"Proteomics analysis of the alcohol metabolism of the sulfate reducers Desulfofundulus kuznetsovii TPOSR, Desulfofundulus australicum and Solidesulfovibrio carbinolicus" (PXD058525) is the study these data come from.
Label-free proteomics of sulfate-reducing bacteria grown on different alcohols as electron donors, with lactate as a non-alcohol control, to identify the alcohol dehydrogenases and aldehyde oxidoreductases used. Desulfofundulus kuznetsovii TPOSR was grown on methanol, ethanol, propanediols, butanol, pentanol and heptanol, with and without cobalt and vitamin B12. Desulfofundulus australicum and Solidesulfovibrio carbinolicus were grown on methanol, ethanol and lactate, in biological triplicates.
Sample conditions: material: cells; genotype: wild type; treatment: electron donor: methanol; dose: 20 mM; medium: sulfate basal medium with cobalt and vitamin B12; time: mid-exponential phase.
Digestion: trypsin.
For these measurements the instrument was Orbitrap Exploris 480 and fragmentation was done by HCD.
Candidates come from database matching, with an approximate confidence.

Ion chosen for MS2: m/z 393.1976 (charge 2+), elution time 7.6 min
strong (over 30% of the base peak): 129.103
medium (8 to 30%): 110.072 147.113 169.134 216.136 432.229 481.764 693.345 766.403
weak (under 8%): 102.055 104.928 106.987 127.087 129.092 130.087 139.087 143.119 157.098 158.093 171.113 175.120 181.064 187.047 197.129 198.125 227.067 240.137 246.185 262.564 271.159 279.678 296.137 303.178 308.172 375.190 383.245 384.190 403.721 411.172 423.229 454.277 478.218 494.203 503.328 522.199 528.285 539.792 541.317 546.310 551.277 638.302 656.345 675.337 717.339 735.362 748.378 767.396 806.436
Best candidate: EDSAHVK
Confidence in the match: 99%
Modifications: none | Theoretical neutral mass: 784.3715 Da | Explained intensity: 46% | Bond coverage: 6 of 6 | Termini: one end was not made by the enzyme | Stretches of unproven order: none
Annotation: {"y1-18": 129.10, "y1": 147.11, "imm. H": 110.07, "y5": 541.32, "precursor-18(2+)": 384.19, "y1-17": 130.09, "b5-18": 522.20, "y4": 454.28, "a1": 102.06, "y6": 656.35, "y3": 383.25, "y2": 246.19, "y5(2+)": 271.16, "b2-18": 227.07}